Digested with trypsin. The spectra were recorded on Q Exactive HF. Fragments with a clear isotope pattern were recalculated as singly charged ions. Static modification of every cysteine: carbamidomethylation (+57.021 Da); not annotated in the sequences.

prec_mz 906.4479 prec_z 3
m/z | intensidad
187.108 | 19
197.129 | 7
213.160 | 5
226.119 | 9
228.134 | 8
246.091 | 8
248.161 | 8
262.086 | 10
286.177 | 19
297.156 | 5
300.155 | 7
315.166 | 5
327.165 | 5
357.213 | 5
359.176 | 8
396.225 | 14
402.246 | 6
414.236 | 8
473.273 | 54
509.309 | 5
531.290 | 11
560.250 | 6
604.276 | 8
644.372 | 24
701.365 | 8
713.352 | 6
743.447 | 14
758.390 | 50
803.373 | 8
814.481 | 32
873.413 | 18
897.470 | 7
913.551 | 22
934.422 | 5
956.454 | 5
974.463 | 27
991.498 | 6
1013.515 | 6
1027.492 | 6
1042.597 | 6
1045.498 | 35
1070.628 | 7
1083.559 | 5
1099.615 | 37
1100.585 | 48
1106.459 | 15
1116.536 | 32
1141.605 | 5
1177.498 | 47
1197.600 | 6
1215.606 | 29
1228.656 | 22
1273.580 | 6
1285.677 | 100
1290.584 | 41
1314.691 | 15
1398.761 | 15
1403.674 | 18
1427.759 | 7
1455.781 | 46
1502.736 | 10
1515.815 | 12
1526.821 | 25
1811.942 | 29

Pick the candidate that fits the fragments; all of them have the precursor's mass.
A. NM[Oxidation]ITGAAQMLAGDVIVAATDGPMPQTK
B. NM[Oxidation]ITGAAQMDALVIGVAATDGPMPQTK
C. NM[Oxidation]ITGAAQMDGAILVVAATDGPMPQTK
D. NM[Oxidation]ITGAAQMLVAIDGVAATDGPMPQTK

C fits best.

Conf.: 90%
Runners-up: NMITGAAQM[Oxidation]DGAILVVAATDGPMPQTK (confidence 5%)
Identified fragments (top candidate): y4 (473.273), y7 (758.390), b12 (1177.498), b13 (1290.584), y10 (1045.498), y11 (1116.536), y12 (1215.606), y9 (974.463), b14 (1403.674), y8 (873.413), b11 (1106.459), b2 (262.086), b15 (1502.736), internal PQ (226.119), b6 (604.276), b8 (803.373), y6 (701.365), y4-H2O++ (228.134), y2 (248.161), y14 (1427.759), y12-H2O (1197.600), y10-H2O (1027.492), internal LV (213.160), internal PQT (327.165), b9 (934.422), y9-H2O (956.454)